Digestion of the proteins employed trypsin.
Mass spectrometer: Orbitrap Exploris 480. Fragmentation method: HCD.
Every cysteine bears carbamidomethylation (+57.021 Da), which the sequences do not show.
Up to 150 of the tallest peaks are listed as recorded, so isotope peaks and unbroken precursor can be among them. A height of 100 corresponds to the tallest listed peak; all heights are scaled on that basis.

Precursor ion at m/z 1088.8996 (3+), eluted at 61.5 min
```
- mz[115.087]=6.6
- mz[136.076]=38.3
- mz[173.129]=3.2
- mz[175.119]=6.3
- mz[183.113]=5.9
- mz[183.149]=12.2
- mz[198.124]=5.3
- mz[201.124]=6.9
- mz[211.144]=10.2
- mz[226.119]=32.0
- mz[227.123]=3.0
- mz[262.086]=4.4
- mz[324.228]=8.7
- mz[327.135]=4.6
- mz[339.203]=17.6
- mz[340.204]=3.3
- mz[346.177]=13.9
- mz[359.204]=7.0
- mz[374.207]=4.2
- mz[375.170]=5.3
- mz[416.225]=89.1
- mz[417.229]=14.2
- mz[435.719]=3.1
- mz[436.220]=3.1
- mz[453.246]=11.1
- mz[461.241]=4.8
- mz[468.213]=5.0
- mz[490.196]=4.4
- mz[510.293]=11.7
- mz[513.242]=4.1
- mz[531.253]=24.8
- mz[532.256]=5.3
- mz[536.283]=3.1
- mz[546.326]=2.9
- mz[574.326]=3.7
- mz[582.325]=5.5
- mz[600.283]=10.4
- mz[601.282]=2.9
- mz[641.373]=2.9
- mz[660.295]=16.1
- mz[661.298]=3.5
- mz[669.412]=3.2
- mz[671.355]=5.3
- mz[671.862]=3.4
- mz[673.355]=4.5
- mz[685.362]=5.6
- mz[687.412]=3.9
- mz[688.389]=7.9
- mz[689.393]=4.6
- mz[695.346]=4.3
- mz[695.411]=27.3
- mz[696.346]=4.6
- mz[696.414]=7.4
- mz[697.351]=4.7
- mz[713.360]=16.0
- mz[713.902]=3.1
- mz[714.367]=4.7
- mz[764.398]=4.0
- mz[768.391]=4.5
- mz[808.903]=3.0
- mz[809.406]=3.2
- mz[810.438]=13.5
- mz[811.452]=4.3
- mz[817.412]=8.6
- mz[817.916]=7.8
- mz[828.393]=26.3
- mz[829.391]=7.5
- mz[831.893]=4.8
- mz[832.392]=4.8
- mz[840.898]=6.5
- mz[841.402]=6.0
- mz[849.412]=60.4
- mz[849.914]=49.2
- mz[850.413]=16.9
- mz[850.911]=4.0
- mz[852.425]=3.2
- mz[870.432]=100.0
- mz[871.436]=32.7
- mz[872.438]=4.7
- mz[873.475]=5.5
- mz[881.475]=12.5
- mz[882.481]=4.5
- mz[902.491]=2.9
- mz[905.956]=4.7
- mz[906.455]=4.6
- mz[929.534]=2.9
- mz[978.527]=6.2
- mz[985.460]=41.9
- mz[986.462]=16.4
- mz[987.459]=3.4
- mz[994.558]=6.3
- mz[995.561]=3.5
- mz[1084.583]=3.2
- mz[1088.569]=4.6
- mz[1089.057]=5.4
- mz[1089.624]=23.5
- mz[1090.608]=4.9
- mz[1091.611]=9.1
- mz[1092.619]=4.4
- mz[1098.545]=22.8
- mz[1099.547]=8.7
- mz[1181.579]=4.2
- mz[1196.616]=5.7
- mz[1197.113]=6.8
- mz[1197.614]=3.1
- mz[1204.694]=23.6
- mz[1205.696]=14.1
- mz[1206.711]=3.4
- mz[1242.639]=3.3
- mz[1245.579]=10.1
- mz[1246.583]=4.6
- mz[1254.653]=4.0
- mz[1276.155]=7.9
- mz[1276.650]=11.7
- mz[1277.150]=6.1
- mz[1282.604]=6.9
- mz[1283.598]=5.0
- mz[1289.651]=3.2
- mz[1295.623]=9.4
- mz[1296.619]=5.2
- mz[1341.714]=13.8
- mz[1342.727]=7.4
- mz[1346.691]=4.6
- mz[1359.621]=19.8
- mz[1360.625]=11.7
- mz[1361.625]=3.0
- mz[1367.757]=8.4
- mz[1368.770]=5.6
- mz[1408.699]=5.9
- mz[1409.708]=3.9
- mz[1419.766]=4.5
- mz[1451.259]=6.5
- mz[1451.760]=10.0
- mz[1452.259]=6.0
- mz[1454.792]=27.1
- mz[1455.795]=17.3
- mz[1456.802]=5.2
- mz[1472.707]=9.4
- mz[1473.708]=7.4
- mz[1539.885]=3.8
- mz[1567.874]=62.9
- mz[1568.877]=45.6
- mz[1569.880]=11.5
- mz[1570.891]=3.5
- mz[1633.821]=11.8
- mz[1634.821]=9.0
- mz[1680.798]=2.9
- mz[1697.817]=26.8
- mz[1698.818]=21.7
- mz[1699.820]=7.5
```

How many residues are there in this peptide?
29 amino acid residues.

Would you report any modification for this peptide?
Yes. Modification(s): oxidation on M19 and deamidation on N25.

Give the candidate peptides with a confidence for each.
VTYPIIADPNKEIIPQLNM(ox)IDPIEN(deam)GPSR (confidence 99%)

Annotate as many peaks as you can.
870.432 (y8), 416.225 (y4), 1567.874 (b14), 849.412 (y15++), 849.914 (y15++ isotope), 1568.877 (b14 isotope), 985.460 (y9), 136.076 (Y immonium), 871.436 (y8 isotope), 226.119 (PQ internal), 695.411 (PNKEII internal), 1454.792 (b13), 1697.817 (y15), 531.253 (y5), 1098.545 (y10), 1698.818 (y15 isotope), 1359.621 (y12), 339.203 (IPQ internal), 1455.795 (b13 isotope), 850.413 (y15++ 2nd isotope), 986.462 (y9 isotope), 660.295 (y6), 417.229 (y4 isotope), 346.177 (b3-H2O), 1341.714 (b12), 183.149 (PI-CO internal), 1633.821 (y15-CH4SO), 510.293 (PIIAD internal), 1360.625 (y12 isotope), 1569.880 (b14 2nd isotope), 453.246 (PQLN internal), 600.283 (PQLNM(ox) internal), 211.144 (PI internal), 1245.579 (y11), 1451.760 (y26++ isotope), 1295.623 (y12-CH4SO), 1472.707 (y13), 1634.821 (y15-CH4SO isotope), 324.228 (PII internal), 1099.547 (y10 isotope), 817.412 (y15-CH4SO++), 817.916 (y15-CH4SO++ isotope), 1699.820 (y15 2nd isotope), 696.414 (PNKEII internal isotope), 1342.727 (b12 isotope), 1473.708 (y13 isotope), 359.204 (y3), 201.124 (b2), 1197.113 (y21++ isotope), 840.898 (y15-NH3++), 1451.259 (y26++), 175.119 (y1), 841.402 (y15-NH3++ isotope), 1452.259 (y26++ 2nd isotope), 183.113 (b2-H2O), 1196.616 (y21++), 582.325 (PNKEI internal), 873.475 (b8), 198.124 (PQ-CO internal), 671.355 (b12++), 375.170 (LNM(ox) internal), 532.256 (y5 isotope), 1296.619 (y12-CH4SO isotope), 1456.802 (b13 2nd isotope), 461.241 (b4), 905.956 (y16++), 872.438 (y8 2nd isotope), 1246.583 (y11 isotope), 906.455 (y16++ isotope), 490.196 (NM(ox)ID internal), 262.086 (NM(ox) internal), 1181.579 (y11-CH4SO), 374.207 (YPI internal), 513.242 (y5-H2O), 850.911 (y15++ 3rd isotope), 687.412 (b6), 1539.885 (a14), 574.326 (b5), 1570.891 (b14 3rd isotope), 661.298 (y6 isotope), 987.459 (y9 2nd isotope), 671.862 (b12++ isotope), 340.204 (IPQ internal isotope), 1289.651 (y23++), 173.129 (a2), 852.425 (y8-H2O), 1197.614 (y21++ 2nd isotope), 436.220 (y8++ isotope), 435.719 (y8++), 227.123 (PQ internal isotope), 1361.625 (y12 2nd isotope), 601.282 (PQLNM(ox) internal isotope), 1680.798 (y15-NH3), 546.326 (a5)

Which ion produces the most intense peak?
The ion at m/z 870.432 is y8, corresponding to the last 8 residues (PIENGPSR), charge 1+.

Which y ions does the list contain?
y1, y3, y4, y5, y6, y8, y9, y10, y11, y12, y13, y15, y16, y21, y23 and y26.